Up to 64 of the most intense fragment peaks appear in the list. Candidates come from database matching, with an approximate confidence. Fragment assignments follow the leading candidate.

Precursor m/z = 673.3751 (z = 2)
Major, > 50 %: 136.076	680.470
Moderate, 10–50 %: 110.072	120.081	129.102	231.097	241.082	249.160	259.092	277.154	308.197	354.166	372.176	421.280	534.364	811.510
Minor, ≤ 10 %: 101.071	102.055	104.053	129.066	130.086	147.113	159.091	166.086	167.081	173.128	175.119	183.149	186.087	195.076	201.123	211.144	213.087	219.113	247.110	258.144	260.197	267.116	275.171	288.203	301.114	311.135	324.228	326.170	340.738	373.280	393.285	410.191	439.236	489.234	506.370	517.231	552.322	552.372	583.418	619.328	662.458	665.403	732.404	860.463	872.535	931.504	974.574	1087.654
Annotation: y1 +K (147.113), y2 +I (260.197), y3 +I (373.280), y5 +PI (583.418), y6 +P (680.470), y6 2+ (340.738), y7 +M (811.510), y8 +Y (974.574), y9 +L (1087.654), b2 +EE (259.092), b3 +L (372.176), y1-H2O (129.102), y1-NH3 (130.086), b2-H2O (241.082), b3-H2O (354.166), b4-H2O (517.231), a1 (102.055), a2 (231.097), int PI-CO (183.149), int PI (211.144), int LY-CO (249.160), int LY (277.154), int PPI (308.197), int PII (324.228), int PPII (421.280), int MPPI (439.236), int PPIII (534.364), immonium M (104.053), immonium Y (136.076)
What it could be:
- EELYMPPIIIK 99%
Modifications: none | Intensity explained: 71% | Bond coverage: 8 of 10 | Protein match: Dysferlin, limb girdle muscular dystrophy 2B (autosomal recessive) (dysf, A0A8C4H4J8) | Protein positions: 1422-1432 | Protein's organism: Dicentrarchus labrax

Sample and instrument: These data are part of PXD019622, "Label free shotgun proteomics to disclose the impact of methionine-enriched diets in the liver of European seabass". organism=Dicentrarchus labrax. Sample details: material: liver; time: 85 days of feeding. The proteins underwent trypsin digestion. Run on Q Exactive.